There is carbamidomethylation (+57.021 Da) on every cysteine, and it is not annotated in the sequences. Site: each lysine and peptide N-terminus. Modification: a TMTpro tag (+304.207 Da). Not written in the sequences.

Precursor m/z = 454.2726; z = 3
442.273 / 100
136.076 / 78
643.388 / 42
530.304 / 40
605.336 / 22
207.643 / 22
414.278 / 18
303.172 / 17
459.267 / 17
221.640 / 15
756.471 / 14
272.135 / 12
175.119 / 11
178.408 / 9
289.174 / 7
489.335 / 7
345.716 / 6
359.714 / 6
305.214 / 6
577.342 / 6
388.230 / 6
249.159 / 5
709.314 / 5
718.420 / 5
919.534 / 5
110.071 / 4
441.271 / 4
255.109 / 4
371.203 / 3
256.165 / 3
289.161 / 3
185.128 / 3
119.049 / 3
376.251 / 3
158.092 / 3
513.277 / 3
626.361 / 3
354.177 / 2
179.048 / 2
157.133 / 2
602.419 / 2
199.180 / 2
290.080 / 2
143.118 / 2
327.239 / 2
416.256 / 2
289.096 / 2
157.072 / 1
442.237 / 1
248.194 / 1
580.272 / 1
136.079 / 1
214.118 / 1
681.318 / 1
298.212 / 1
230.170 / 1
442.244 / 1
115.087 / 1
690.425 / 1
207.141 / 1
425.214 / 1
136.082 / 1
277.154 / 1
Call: HYLLAAVNR
Estimated confidence: 99%
Elemental formula: C56[13C]7H102N16[15N]2O15; Calculated mass: 1359.7948 Da; Mass error: +0.9 ppm; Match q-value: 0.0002; From protein: Tetratricopeptide repeat protein 9C (TTC9C, Q8N5M4); Protein positions: 129-137
Peak annotations: 175.119: y1+ | 289.161: y2+ | 388.230: y3+ | 459.267: y4+ | 530.304: y5+ | 643.388: y6+ | 756.471: y7+ | 919.534: y8+ | 442.273: b1+ | 221.640: b1++ | 605.336: b2+ | 303.172: b2++ | 718.420: b3+ | 359.714: b3++ | 416.256: b4++ | 158.092: y1-NH3+ | 272.135: y2-NH3+ | 371.203: y3-NH3+ | 442.244: y4-NH3+ | 513.277: y5-NH3+ | 626.361: y6-NH3+ | 414.278: a1+ | 577.342: a2+ | 690.425: a3+ | 157.133: internal-LA-CO | 185.128: internal-LA | 214.118: internal-VN | 249.159: internal-YL-CO | 256.165: internal-LAA | 277.154: internal-YL | 298.212: internal-LLA | 110.071: H immonium | 136.076: Y immonium | 305.214: cleaved tag

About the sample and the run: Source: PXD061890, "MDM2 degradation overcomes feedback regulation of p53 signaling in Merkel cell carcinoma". Sample organism: Homo sapiens. The digesting enzyme was trypsin. Mass spectrometer: Orbitrap Fusion Lumos. Fragmentation method: HCD.